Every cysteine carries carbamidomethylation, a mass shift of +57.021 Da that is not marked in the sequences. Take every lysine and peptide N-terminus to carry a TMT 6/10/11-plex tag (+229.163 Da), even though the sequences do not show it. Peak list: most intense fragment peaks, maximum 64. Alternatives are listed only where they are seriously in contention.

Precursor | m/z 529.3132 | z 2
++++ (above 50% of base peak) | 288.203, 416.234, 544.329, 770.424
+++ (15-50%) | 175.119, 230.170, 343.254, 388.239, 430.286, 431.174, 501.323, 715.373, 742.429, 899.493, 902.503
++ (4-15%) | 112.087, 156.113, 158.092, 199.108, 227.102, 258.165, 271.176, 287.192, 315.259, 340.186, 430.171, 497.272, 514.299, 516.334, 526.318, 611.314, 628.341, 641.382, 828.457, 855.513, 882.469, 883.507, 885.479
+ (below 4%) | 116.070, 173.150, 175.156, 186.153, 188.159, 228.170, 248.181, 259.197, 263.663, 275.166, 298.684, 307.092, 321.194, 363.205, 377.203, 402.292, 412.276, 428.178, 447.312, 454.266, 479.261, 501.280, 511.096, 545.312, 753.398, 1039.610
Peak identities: Imm-R-17 112.09, y1-17 158.09, y1 175.12, int(PE-28) 199.11, int(PE) 227.10, cleaved tag 230.17, y2-17 271.18, y2 288.20, a1 315.26, int(PEL) 340.19, b1 343.25, a2 402.29, b2-18 412.28, int(SNPE) 428.18, b2 430.29, y4-17 497.27, y4 514.30, a3 516.33, b3-18 526.32, b3 544.33, y5-17 611.31, y5 628.34, b4 641.38, y6 715.37, a5 742.43, b5-17 753.40, b5 770.42, a6 855.51, b6 883.51
Candidates:
- LSNPELR [confident, 99%]
Precursor error: -1.1 ppm; Neutral mass: 1056.612 Da; Residues whose order the peaks leave open: none

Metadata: Protein digestion was performed with trypsin. Instrument | Orbitrap Fusion Lumos.